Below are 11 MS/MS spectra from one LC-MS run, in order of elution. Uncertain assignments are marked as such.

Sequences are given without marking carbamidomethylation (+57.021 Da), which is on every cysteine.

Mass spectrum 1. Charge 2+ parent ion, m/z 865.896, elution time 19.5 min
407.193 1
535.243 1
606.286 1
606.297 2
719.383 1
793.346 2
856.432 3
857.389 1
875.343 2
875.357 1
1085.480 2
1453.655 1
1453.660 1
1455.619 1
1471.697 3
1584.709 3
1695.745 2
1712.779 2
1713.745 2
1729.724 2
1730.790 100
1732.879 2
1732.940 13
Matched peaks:
407.193,y3
535.243,y9-NH3++
606.286,y5
719.383,y6
856.432,y7
857.389,precursor-NH3++
875.357,b7
1453.660,y12-H2O
1455.619,b12
1471.697,y12
1584.709,b13
1730.790,precursor
Ranking:
#1 MQQKEDDHLAQMQ(deam)K (0.85)
#2 another sequence or form (0.15)
Modified residues: deamidation on Q13 | Molecular formula: C70H115N21O26S2 | Monoisotopic mass: 1729.7764 Da

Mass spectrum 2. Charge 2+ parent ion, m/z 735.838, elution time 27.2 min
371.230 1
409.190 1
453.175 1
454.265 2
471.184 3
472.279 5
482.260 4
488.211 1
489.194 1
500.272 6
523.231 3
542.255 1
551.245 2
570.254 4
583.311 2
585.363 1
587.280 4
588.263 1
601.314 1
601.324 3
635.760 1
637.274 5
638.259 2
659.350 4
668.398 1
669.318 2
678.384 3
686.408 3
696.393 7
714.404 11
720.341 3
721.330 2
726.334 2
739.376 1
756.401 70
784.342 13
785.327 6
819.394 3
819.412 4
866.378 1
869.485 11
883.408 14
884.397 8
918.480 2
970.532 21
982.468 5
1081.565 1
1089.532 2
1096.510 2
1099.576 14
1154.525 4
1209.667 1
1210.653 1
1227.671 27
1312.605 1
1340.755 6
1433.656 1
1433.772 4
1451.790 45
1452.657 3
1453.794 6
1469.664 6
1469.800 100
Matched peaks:
409.190,y3
471.184,b6-H2O
489.194,b6
523.231,y4
570.254,b7-H2O
588.263,b7
637.274,y5
669.318,b8-H2O
720.341,y6-CH4SO
784.342,y6
819.412,y7-CH4SO
866.378,y7-NH3
883.408,y7
918.480,y8-CH4SO
982.468,y8
1154.525,y10
1312.605,y12
Ranking:
#1 ASSAGN(deam)VVFNNSM(ox)R (0.80)
#2 another sequence or form (0.20)

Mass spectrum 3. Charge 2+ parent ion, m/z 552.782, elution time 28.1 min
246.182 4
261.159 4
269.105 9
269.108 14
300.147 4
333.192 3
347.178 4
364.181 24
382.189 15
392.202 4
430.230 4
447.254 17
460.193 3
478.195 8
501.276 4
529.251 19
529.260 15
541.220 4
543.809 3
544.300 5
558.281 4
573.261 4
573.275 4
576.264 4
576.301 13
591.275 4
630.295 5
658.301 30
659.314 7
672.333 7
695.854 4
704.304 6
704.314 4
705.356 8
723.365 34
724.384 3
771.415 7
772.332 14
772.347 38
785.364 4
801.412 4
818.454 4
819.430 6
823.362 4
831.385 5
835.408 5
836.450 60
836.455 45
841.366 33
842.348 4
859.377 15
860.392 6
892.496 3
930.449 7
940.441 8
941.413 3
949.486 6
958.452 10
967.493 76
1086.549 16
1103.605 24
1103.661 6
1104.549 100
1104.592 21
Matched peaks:
246.182,y2
261.159,internal-LF
269.108,b2
364.181,b3-H2O
382.189,b3
392.202,internal-MLF
430.230,y4-NH3
447.254,y4
478.195,internal-FQ(deam)NS
529.260,b4
558.281,y5-H2O
576.301,y5
658.301,b5
705.356,y6-H2O
723.365,y6
772.347,b6
818.454,y7-H2O
819.430,y7-NH3
831.385,a7
836.450,y7
841.366,b7-H2O
842.348,b7-NH3
859.377,b7
930.449,a8
940.441,b8-H2O
941.413,b8-NH3
949.486,y8-H2O
958.452,b8
967.493,y8
1104.549,precursor
Ranking:
#1 HMLFQ(deam)NSVK (0.99)
Modified residues: deamidation on Q5 | Molecular formula: C49H77N13O14S | Monoisotopic mass: 1103.5434 Da

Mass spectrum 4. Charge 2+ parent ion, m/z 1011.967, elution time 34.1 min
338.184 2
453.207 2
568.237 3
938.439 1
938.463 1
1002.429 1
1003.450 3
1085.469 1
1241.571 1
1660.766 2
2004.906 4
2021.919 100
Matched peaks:
338.184,y2
453.207,y3
568.237,y4
938.463,y8
1003.450,precursor-NH3++
1085.469,b10
1241.571,b12
1660.766,y14
Ranking:
#1 GSAFHNENIDGVTIN(deam)DYR (0.90)
Modified residues: deamidation on N15 | Molecular formula: C86H127N25O32 | Monoisotopic mass: 2021.9079 Da

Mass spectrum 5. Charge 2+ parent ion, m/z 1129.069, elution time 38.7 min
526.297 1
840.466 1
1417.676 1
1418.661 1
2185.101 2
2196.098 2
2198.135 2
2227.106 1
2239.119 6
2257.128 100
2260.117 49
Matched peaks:
526.297,b5
840.466,b8
1417.676,y12
2257.128,precursor
Ranking:
#1 ANQVITNVPNIDMNSDLKN(deam)R (0.20)
#2 ANQVITNVPN(deam)IDMNSDLKNR (0.20)
#3 ANQVITNVPNIDMN(deam)SDLKNR (0.10)
#4 another sequence or form (0.50)
These differ only in where the modification sits.

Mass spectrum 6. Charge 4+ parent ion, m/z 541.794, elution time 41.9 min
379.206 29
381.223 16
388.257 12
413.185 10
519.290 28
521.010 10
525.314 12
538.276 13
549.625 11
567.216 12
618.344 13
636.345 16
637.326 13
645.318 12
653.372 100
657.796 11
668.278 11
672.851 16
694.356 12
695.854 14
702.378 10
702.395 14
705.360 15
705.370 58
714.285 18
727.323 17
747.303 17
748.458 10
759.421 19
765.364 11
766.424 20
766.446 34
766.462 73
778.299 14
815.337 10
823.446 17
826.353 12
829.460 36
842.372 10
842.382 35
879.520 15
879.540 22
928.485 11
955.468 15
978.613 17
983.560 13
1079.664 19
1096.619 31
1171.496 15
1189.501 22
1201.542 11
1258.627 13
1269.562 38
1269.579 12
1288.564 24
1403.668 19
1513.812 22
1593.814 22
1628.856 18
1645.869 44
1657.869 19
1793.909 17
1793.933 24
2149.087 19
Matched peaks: -
Ranking: unassigned

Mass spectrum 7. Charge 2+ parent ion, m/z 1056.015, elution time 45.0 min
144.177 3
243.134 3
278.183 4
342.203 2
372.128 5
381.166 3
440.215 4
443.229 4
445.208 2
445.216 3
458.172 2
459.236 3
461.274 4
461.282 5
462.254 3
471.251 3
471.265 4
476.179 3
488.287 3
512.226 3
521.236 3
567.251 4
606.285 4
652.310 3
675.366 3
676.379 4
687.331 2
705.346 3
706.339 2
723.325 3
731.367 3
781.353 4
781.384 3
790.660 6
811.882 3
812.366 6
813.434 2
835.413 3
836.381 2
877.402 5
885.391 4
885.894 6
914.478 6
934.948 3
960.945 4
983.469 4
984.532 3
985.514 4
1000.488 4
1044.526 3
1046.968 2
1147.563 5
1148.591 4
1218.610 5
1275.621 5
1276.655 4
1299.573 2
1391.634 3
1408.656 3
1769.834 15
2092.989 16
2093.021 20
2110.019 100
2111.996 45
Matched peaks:
243.134,b2
342.203,b3
461.274,y4
471.265,b4-H2O
675.366,y6
687.331,b6-H2O
705.346,b6
811.882,y15++
836.381,b7
934.948,y17++
1147.563,y10
1218.610,y11
1275.621,y12
1299.573,b12
1769.834,y16
Ranking:
#1 Q(deam)LVFSEMGAYATHN(deam)VSNIK (0.65)
#2 Q(deam)LVFSEMGAYATHNVSN(deam)IK (0.30)
These differ only in where the modification sits.

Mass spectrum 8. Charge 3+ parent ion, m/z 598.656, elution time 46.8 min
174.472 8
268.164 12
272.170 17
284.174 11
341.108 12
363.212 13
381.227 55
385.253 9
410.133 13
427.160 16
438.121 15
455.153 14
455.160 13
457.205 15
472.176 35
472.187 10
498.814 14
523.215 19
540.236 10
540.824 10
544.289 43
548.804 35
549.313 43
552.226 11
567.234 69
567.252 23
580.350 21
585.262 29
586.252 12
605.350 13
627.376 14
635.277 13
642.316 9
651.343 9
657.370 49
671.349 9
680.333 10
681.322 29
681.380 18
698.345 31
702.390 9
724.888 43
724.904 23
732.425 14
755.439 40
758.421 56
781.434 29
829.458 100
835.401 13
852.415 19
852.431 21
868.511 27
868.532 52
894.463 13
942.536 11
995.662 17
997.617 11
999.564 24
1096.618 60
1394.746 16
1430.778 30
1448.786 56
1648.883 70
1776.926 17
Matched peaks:
268.164,internal-IPG
284.174,y2
341.108,b3-NH3
363.212,y3-H2O
381.227,y3
455.153,b4-NH3
457.205,internal-N(deam)NNL
472.176,b4
544.289,y4
548.804,y10++
567.252,b5-H2O
585.262,b5
605.350,y11++
657.370,y5
680.333,b6-H2O
681.322,b6-NH3
698.345,b6
758.421,y6
829.458,y7
835.401,b8-NH3
852.415,b8
942.536,y8
999.564,y9
1096.618,y10
1648.883,y15-NH3
Ranking:
#1 QN(deam)NNLIPGIATLYPHK (0.60)
#2 QNN(deam)NLIPGIATLYPHK (0.30)
These differ only in where the modification sits.

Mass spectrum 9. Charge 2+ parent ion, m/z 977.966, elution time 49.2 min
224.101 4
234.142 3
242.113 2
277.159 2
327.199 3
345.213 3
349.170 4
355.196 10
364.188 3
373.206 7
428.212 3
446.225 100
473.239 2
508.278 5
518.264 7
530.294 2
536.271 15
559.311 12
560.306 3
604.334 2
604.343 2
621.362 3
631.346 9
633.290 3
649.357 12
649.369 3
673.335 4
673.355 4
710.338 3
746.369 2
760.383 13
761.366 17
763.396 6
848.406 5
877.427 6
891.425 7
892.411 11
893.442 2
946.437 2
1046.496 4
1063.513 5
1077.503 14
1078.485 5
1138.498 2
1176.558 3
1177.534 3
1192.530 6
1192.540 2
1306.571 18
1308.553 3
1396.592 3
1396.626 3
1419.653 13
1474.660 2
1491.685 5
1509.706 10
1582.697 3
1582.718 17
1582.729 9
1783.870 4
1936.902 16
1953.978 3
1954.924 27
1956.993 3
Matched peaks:
234.142,y2
242.113,b3-H2O
345.213,a4
349.170,y3
355.196,b4-H2O
364.188,internal-SIY
373.206,b4
428.212,y4-H2O
446.225,y4
508.278,a5
518.264,b5-H2O
536.271,b5
559.311,y5
621.362,a6
631.346,b6-H2O
649.357,b6
710.338,y12++
746.369,b7-NH3
761.366,y7
763.396,b7
848.406,y14++
877.427,b8
892.411,y8
1046.496,b9-NH3
1063.513,b9
1078.485,y9
1176.558,b10-H2O
1177.534,b10-NH3
1192.530,y10
1306.571,y11
1396.626,b12
1419.653,y12
1491.685,b13-H2O
1509.706,b13
1582.718,y13
1954.924,precursor
Ranking:
#1 ATSIYLNNWMSN(deam)IPDSK (0.60)
#2 ATSIYLNN(deam)WMSNIPDSK (0.15)
#3 another sequence or form (0.25)
These differ only in where the modification sits.

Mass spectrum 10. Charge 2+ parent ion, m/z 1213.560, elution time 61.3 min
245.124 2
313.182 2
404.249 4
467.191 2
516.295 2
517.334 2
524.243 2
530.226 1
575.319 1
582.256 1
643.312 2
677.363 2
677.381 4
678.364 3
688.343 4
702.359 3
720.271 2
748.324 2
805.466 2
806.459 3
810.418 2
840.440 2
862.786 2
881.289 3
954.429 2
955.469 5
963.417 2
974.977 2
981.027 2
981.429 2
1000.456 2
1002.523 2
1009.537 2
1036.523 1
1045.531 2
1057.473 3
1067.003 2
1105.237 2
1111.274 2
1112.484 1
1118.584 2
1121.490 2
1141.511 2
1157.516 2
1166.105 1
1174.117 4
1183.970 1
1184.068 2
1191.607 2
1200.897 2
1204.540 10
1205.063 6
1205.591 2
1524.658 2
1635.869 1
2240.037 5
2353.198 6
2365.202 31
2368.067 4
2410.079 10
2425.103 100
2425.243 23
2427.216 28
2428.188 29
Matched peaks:
313.182,b3
404.249,y4
517.334,y5
524.243,b5-NH3
677.363,y6
688.343,b6
840.440,y7
955.469,y8
963.417,b8-NH3
1000.456,y16++
1057.473,y17++
1112.484,y18-H2O++
1121.490,y18++
1204.540,precursor-H2O++
Ranking:
#1 LAQNNFYENFTEN(deam)YCLGISK (0.70)
#2 LAQNNFYEN(deam)FTENYCLGISK (0.05)
#3 another sequence or form (0.25)
These differ only in where the modification sits.

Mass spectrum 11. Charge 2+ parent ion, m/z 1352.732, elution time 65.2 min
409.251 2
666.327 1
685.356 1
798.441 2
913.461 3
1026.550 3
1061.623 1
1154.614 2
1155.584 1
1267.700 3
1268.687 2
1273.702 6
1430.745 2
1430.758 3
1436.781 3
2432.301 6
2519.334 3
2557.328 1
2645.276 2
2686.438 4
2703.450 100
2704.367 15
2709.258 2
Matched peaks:
409.251,y3
685.356,b7
798.441,b8
913.461,b9
1026.550,b10
1061.623,y9
1154.614,b11
1267.700,b12
1273.702,y11
1430.758,b13
1436.781,y12
2432.301,y21
2519.334,y22
2557.328,b23
2703.450,precursor
Ranking:
#1 LASPSTQLDIQIYPN(deam)PVTEILYVK with an M+1 precursor (0.90)
Modified residues: deamidation on N15 | Molecular formula: C125H199N27O39 | Monoisotopic mass: 2702.4419 Da

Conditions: Material from Chryseobacterium nematophagum was analysed. Sample details: material: culture supernatant (secreted proteins); genotype: wild type; time: overnight culture; extract: TCA precipitation. Enzyme used for proteolysis: trypsin. The instrument in this experiment was timsTOF HT.